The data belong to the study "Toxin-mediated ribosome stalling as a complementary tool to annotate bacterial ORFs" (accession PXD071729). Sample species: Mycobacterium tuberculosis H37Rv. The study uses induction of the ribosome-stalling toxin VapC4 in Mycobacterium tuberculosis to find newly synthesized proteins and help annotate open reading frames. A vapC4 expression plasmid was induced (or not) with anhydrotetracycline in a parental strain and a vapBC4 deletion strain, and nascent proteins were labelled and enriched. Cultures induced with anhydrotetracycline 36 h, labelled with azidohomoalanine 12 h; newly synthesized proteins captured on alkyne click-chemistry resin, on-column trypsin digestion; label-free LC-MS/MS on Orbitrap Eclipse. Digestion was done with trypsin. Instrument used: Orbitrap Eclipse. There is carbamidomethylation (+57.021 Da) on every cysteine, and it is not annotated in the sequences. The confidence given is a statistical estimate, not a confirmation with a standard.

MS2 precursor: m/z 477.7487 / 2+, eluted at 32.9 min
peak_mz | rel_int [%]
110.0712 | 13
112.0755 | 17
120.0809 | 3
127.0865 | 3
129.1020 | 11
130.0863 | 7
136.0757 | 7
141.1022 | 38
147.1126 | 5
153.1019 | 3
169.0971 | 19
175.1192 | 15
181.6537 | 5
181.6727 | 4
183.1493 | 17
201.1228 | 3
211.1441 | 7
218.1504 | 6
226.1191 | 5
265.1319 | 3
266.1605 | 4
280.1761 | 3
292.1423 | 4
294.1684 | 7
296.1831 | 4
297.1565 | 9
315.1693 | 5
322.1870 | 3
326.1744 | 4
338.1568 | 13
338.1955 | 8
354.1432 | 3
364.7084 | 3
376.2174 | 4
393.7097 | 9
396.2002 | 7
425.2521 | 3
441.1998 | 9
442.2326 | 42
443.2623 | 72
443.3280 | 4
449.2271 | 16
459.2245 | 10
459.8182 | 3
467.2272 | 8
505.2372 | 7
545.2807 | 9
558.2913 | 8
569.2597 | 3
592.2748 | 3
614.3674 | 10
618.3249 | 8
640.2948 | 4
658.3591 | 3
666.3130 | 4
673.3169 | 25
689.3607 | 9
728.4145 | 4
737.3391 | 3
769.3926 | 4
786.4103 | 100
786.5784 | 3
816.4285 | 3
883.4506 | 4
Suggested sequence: APLDDPGAAK (confident)
Modifications: none; Monoisotopic mass: 953.4818 Da; Mass error: +1.1 ppm; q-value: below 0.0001; Protein: Probable transcriptional regulatory protein (Rv2884, I6X5M3); Observed mass: 953.483 Da
Ions assigned: y1-H2O (129.10), y1-NH3 (130.09), a2 (141.10), y1 (147.11), b2 (169.10), internal PL-CO (183.15), y2-NH3 (201.12), internal PL (211.14), y2 (218.15), internal PGA (226.12), internal PGAA (297.16), internal PLD (326.17), y8 2+ (393.71), internal PLDD (441.20), y9 2+ (442.23), y5 (443.26), y6 (558.29), b7 (666.31), y7 (673.32), b8 (737.34), y8 (786.41), y9 (883.45)
Probably mixed in: HSEIM[+15.9949]GTINQQR, charge 3, m/z 477.23; its peaks: y1 (175.12), b3 (354.14), b4 (467.23), y4 (545.28), y7 (816.43)